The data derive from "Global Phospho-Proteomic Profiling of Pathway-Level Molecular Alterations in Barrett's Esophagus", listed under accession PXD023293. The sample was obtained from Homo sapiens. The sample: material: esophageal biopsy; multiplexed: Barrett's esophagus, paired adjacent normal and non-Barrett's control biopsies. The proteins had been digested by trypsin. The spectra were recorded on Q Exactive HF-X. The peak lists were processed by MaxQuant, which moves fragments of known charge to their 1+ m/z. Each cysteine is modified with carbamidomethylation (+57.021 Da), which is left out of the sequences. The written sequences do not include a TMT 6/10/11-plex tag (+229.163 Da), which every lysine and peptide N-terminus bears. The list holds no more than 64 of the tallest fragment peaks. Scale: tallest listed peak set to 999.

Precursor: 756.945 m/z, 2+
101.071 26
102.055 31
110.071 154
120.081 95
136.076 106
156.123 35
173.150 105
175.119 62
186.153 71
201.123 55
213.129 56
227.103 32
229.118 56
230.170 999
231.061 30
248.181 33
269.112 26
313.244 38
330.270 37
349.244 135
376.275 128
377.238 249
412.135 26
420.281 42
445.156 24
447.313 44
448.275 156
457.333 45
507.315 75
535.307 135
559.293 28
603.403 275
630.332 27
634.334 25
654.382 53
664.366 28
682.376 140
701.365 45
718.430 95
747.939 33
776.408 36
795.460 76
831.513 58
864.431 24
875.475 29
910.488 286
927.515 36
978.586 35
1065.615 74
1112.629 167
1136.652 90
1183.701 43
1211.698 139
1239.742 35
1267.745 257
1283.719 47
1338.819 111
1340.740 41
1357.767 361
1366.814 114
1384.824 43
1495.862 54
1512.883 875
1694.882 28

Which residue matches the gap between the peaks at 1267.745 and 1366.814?
Taking the difference yields 99.069, in agreement with valine (V), residue mass 99.068.

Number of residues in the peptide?
The peptide is 9 residues long.

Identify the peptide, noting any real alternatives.
FASFIDKVQ
Assignment confidence: confident, 99%

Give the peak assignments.
Q immonium (101.07); F immonium (120.08); y2-NH3 (229.12); intact tag (230.17); a1 (349.24); b1 (377.24); a2 (420.28); b2 (448.28); a3 (507.32); b3 (535.31); y3 (603.40); a4 (654.38); b4-H2O (664.37); b4 (682.38); y4 (718.43); parent-H2O²⁺ (747.94); b5 (795.46); y5 (831.51); b6 (910.49); y6 (978.59); y7 (1065.62); y8 (1136.65); a7 (1239.74); b7 (1267.75); a8 (1338.82); b8 (1366.81); parent (1512.88)

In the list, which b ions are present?
b1, b2, b3, b4, b5, b6, b7 and b8.

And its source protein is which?
Keratin, type II cytoskeletal 4 (KRT4, P19013), residues 148 to 156.